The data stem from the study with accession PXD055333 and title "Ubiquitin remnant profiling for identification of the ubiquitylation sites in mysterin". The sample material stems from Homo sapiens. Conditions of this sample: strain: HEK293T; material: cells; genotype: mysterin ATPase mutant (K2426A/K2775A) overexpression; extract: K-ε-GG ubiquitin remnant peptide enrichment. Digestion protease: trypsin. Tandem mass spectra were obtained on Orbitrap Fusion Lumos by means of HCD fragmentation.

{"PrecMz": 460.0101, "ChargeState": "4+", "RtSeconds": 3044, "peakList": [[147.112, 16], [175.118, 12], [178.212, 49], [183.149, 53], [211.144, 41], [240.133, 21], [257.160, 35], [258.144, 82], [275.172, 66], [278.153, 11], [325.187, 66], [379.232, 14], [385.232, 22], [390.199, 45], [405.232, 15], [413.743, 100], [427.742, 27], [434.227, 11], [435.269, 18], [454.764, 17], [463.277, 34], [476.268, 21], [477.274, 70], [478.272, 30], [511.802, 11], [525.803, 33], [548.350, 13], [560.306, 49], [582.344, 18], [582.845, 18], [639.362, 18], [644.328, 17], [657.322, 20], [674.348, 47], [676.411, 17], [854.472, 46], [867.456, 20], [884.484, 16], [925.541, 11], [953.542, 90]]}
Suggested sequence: K(+114.04)ESKGPIVPLNVADQK
Match confidence: high, 90%
Other possibilities: KESK(+114.04)GPIVPLNVADQK (very low, 5%)
The peaks do not settle the modification site.
Theoretical neutral mass: 1836.0105 Da; Source protein: Solute carrier family 12 member 2 (SLC12A2, P55011); Position in protein: 992-1007; Protein's organism: Homo sapiens; Precursor neutral mass: 1836.011 Da; Residues whose order the peaks leave open: K1-G5, P6-I7, V12-A13
Peak annotations (best match): y1+ (147.112), y2+ (275.172), y3+ (390.199), y5+ (560.306), y6+ (674.348), y8+ (884.484), b5+ (644.328), b7+ (854.472), b7++ (427.742), b8+ (953.542), b8++ (477.274), b9++ (525.803), b10++ (582.344), b11++ (639.362), y2-H2O+ (257.160), y2-NH3+ (258.144), y6-NH3+ (657.322), y8-NH3+ (867.456), y8-NH3++ (434.227), a8+ (925.541), internal PI-CO (183.149), internal PI (211.144), internal PLN (325.187), b10++ isotope (582.845)